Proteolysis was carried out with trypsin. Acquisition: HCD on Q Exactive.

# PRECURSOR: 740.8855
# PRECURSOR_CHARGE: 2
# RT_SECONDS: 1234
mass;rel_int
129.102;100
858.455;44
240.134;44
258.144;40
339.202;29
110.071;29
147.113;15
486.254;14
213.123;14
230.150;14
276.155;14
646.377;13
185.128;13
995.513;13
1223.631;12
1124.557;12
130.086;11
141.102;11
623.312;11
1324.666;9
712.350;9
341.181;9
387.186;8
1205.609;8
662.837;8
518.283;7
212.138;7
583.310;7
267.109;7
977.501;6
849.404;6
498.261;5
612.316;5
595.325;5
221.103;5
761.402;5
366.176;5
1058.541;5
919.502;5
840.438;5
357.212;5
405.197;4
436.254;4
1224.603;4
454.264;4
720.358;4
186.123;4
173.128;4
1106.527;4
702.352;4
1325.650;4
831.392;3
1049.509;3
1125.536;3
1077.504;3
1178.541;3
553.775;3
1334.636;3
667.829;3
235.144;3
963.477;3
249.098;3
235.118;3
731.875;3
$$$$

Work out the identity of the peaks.
110.071 immonium H | 129.102 a_1 | 130.086 y_1-17 | 147.113 y_1 | 230.150 a_2 | 235.118 internal HP | 240.134 b_2-18 | 249.098 internal EH-18 | 258.144 b_2 | 267.109 internal EH | 276.155 y_2 | 339.202 b_3-18 | 341.181 internal PDK | 357.212 b_3 | 366.176 internal VEH | 387.186 y_3-18 | 405.197 y_3 | 454.264 internal PDKL | 486.254 b_4 | 498.261 y_8^2 | 518.283 y_4 | 553.775 y_9-18^2 | 583.310 internal PDKLE | 612.316 y_10^2 | 623.312 b_5 | 646.377 y_5 | 662.837 y_11^2 | 667.829 b_11^2 | 702.352 b_6-18 | 712.350 internal PDKLEE | 720.358 b_6 | 731.875 prec-18^2 | 761.402 y_6 | 840.438 y_7-18 | 858.455 y_7 | 963.477 b_8 | 977.501 y_8-18 | 995.513 y_8 | 1124.557 y_9 | 1205.609 b_10 | 1223.631 y_10 | 1324.666 y_11

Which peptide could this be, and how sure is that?
[Carbamidomethyl]-VTVEHPDKLEEK [strong, 85%]